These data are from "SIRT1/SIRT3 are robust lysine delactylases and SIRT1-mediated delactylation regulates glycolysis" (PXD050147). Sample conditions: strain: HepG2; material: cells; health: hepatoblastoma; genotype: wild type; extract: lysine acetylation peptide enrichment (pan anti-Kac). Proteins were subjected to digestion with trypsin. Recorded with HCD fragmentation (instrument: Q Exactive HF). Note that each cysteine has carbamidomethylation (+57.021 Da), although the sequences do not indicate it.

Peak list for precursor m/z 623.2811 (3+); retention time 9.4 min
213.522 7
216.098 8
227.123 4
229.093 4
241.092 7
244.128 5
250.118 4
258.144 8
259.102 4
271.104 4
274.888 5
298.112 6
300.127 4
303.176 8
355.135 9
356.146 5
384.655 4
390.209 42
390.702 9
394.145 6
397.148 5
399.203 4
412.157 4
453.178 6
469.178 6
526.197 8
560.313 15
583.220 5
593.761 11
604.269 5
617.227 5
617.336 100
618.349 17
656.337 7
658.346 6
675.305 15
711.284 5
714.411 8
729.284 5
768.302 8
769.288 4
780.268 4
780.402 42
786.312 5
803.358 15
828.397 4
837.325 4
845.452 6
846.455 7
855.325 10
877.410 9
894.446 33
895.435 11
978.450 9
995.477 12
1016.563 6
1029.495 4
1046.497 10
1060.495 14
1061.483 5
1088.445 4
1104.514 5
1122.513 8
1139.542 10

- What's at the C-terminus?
  Arginine, symbol R.

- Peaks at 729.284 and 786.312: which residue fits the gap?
  The gap is 57.028, which matches glycine (G), residue mass 57.021.

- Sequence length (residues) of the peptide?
  A total of 21 residues.

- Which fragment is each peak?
  216.098 = internal-TN, 229.093 = internal-GGGG, 241.092 = b4-H2O, 258.144 = internal-K[Acetyl]S, 259.102 = b4, 298.112 = b5-H2O, 303.176 = y2, 355.135 = b6-H2O, 390.209 = y3, 390.702 = y6++, 412.157 = b7-H2O, 469.178 = b8-H2O, 526.197 = b9-H2O, 560.313 = y4, 583.220 = b10-H2O, 604.269 = y20+++, 617.336 = y5, 711.284 = b11-H2O, 729.284 = b11, 768.302 = b12-H2O, 769.288 = b12-NH3, 780.402 = y6, 786.312 = b12, 855.325 = b13-H2O, 877.410 = y7-NH3, 894.446 = y7, 978.450 = y8-NH3, 995.477 = y8, 1088.445 = b15, 1122.513 = y10-NH3, 1139.542 = y10

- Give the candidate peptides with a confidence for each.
  * GSGGGGGGGGQGSTNYGK[Acetyl]SQR | high, 99%